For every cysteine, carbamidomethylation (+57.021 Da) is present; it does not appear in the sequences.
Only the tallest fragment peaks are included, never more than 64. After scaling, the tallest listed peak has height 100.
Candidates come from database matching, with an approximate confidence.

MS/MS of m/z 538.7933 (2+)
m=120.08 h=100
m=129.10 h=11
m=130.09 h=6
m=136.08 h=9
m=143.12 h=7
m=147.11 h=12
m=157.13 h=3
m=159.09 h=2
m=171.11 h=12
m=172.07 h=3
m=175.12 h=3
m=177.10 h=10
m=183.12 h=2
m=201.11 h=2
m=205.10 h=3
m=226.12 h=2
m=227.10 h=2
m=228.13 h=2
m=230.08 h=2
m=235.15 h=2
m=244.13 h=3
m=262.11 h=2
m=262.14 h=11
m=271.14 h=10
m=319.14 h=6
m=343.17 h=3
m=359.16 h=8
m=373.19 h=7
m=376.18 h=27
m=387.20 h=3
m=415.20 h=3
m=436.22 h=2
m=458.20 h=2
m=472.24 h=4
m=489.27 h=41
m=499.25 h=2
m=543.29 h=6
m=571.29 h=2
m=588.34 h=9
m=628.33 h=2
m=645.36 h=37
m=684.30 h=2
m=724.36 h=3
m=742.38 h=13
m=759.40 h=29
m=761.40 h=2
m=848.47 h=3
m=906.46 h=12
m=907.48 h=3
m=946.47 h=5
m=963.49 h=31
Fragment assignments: [(120.08, "imm(F)"), (129.10, "y1-H2O"), (130.09, "y1-NH3"), (143.12, "a2"), (147.11, "y1"), (171.11, "b2"), (172.07, "internal-NG"), (177.10, "internal-GF-CO"), (205.10, "internal-GF"), (228.13, "internal-LN"), (230.08, "internal-ND"), (244.13, "y2-H2O"), (262.14, "y2"), (271.14, "internal-NGV"), (319.14, "internal-GFN"), (343.17, "internal-LND"), (359.16, "y3-NH3"), (376.18, "y3"), (415.20, "b4-NH3"), (472.24, "y4-NH3"), (489.27, "y4"), (571.29, "b6-NH3"), (588.34, "y5"), (628.33, "y6-NH3"), (645.36, "y6"), (742.38, "y7-NH3"), (759.40, "y7"), (906.46, "y8"), (946.47, "y9-NH3"), (963.49, "y9")]
Interpretation: LGFNGVLNDK
Confidence: 99%
Modified residues: none
Precursor error: +5.4 ppm
Bond coverage: 9 of 9
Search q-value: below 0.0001
Measured neutral mass: 1075.572 Da

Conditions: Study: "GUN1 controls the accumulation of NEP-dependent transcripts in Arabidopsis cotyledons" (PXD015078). The sample under study is from Arabidopsis thaliana. Recorded for this sample: strain: Col-0; genotype: wild type; material: seedlings (cotyledons); treatment: none (no lincomycin); time: 6 days after sowing; extract: soluble protein fraction. The proteins had been digested by trypsin. What were the spectra measured on? Q Exactive.